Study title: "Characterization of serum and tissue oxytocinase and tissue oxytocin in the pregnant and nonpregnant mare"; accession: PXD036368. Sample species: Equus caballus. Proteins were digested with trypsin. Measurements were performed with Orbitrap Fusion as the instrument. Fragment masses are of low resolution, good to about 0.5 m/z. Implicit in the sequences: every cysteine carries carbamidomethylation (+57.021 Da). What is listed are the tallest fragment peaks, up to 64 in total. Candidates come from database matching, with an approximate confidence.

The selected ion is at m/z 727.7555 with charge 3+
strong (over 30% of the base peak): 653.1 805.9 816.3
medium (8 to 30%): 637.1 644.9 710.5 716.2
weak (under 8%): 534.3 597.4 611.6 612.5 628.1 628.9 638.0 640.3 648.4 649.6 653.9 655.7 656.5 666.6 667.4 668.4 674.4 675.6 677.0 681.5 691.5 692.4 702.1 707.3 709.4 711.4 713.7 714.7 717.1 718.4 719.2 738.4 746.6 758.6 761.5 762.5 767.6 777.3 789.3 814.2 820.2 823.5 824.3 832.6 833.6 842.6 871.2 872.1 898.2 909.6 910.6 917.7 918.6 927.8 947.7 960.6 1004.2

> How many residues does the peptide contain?
21 amino acid residues.

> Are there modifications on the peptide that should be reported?
No.

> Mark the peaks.
b5	597.4
y12²⁺	637.1
y5	648.4
y5 M+1	649.6
y6	761.5
y6 M+1	762.5
y7	832.6
y7 M+1	833.6
b9	909.6
b9 M+1	910.6
y9	960.6

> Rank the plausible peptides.
RLTLLGGPTPNTGAALNFVLR, probability 0.99

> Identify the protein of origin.
Collagen alpha-3(VI) chain (COL6A3, A0A5F5PTP6), residues 1203 to 1223.

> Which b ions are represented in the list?
b5 and b9.

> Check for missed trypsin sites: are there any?
Missed after R1; count 1.